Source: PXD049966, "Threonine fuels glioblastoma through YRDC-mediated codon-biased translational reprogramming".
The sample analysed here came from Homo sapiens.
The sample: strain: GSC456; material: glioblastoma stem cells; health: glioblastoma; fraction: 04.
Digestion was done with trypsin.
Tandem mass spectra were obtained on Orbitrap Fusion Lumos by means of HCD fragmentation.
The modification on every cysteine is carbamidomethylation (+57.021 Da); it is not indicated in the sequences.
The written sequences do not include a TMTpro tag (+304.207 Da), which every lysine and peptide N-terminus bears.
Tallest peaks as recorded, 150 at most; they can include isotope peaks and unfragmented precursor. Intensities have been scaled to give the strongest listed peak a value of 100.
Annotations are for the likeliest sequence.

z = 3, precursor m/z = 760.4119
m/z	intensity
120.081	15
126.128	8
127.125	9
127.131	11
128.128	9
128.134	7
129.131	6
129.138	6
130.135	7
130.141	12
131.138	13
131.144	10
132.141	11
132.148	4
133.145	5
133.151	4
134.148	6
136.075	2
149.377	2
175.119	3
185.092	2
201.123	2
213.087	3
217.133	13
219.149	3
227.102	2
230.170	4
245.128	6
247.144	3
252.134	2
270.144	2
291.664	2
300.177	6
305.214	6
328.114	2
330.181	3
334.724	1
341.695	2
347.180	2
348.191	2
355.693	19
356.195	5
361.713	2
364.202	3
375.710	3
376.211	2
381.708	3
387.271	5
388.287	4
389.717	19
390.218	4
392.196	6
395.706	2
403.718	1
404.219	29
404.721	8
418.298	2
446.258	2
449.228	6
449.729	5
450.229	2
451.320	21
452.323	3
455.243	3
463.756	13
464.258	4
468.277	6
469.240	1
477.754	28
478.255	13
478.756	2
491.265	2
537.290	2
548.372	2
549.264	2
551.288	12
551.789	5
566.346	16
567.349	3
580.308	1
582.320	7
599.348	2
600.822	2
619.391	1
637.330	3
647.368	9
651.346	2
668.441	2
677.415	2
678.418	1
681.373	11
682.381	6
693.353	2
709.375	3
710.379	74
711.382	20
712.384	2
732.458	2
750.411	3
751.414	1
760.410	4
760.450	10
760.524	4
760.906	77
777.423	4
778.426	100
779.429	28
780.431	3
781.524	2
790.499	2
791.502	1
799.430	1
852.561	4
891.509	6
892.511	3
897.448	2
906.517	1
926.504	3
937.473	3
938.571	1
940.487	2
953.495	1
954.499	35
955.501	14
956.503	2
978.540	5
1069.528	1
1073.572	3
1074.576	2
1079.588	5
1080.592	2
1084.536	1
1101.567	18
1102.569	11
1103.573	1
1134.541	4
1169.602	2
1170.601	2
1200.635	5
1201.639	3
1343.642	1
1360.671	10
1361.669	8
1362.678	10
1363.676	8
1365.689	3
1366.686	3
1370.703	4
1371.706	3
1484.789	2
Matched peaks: 451.320 y1 +K, 566.346 y2 +D, 681.373 y3 +D, 778.426 y4 +P, 389.717 y4^2, 891.509 y5 +L, 446.258 y5^2, 978.540 y6 +S, 1079.588 y7 +T, 468.277 b1 +Y, 582.320 b2 +N, 710.379 b3 +Q, 954.499 b5 +PF, 1101.567 b6 +F, 1200.635 b7 +V, 693.353 b3-NH3, 937.473 b5-NH3, 1084.536 b6-NH3, 1370.703 b9-H2O, 926.504 a5, 1073.572 a6, 760.410 parent^3, 185.092 PD-CO internal, 201.123 VT internal, 213.087 PD internal, 217.133 PF-CO internal, 219.149 FV-CO internal, 245.128 PF internal, 247.144 FV internal, 328.114 PDD internal, 330.181 FVT-H2O internal, 348.191 FVT internal, 392.196 PFF internal, 491.265 PFFV internal, 120.081 Imm-F, 136.075 Imm-Y, 305.214 whole tag, 126.128 reporter ion, 127.125 reporter ion, 127.131 reporter ion, 128.128 reporter ion, 128.134 reporter ion, 129.131 reporter ion, 129.138 reporter ion, 130.135 reporter ion, 130.141 reporter ion, 131.138 reporter ion, 131.144 reporter ion, 132.141 reporter ion, 132.148 reporter ion, 133.145 reporter ion, 133.151 reporter ion, 134.148 reporter ion, 390.218 y4^2 13C, 452.323 y1 13C, 567.349 y2 13C, 682.381 y3 13C, 711.382 b3 13C, 712.384 b3 13C2, 779.429 y4 13C, 780.431 y4 13C2, 892.511 y5 13C, 955.501 b5 13C, 956.503 b5 13C2, 1074.576 a6 13C, 1080.592 y7 13C, 1102.569 b6 13C, 1103.573 b6 13C2, 1201.639 b7 13C, 1371.706 b9-H2O 13C
Best hit: YNQPFFVTSLPDDK
Confidence: 0.99
Chemical formula: C94[13C]14H161N19[15N]4O30; Theoretical neutral mass: 2278.2131 Da; Precursor error: +0.3 ppm; Bond coverage: 12 of 13; Stretches of unproven order: P4-F5